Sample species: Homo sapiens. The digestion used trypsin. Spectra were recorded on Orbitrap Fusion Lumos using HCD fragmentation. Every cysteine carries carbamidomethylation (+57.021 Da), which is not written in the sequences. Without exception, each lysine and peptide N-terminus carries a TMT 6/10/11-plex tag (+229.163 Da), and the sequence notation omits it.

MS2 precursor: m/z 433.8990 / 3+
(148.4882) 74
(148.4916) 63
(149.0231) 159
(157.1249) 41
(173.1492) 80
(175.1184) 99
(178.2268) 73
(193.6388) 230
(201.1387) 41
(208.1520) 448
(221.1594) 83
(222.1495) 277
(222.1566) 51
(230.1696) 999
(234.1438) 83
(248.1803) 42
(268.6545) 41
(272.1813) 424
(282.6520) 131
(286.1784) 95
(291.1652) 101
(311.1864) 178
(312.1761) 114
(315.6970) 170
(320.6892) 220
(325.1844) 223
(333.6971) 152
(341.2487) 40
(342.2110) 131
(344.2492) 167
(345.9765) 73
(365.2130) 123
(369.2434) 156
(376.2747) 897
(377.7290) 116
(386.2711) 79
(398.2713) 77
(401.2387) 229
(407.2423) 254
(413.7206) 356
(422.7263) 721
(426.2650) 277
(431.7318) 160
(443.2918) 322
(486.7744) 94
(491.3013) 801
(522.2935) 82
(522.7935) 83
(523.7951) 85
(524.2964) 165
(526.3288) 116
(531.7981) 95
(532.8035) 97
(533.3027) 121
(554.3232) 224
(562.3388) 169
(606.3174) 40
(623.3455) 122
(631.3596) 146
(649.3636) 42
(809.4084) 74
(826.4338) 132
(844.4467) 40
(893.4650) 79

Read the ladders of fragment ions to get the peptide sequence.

Precursor (3+) at m/z 433.8990: neutral mass 1298.675 Da.

y series, read from the C-terminus, beginning at water plus a proton (19.018):
y1 376.2747: +357.2569 = K(+229.16)
y2 491.3013: +115.0266 = D
y3 562.3388: +71.0375 = A
The whole peptide (MH+) lies 737.34 above the last y ion, matching residues left unassigned

b ions: N-terminus first, starting mass one proton (1.007):
b1 386.2711: +385.2638 = R with the terminal +229.16
b2 443.2918: +57.0207 = G

The complement of y 562.3388 lies 295.06 from b 443.2918: residues left unassigned

Partial sequence: RG(295.06 Da)ADK.

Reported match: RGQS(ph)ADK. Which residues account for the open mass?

295.06 Da is QS(ph), whose residues add up to 295.057.
Whole peptide: calculated 1298.675 Da, measured 1298.675.

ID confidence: confident
Peak labels: b1++ 193.6388, b2++ 222.1495, intact tag 230.1696, b3++ 286.1784, b4-H3PO4++ 320.6892, y1 376.2747, b1 386.2711, parent-H3PO4+++ 401.2387, b6-H3PO4++ 413.7206, b2-NH3 426.2650, b2 443.2918, y2 491.3013, b3-NH3 554.3232, y3 562.3388, y4-H3PO4 631.3596, b6-H3PO4 826.4338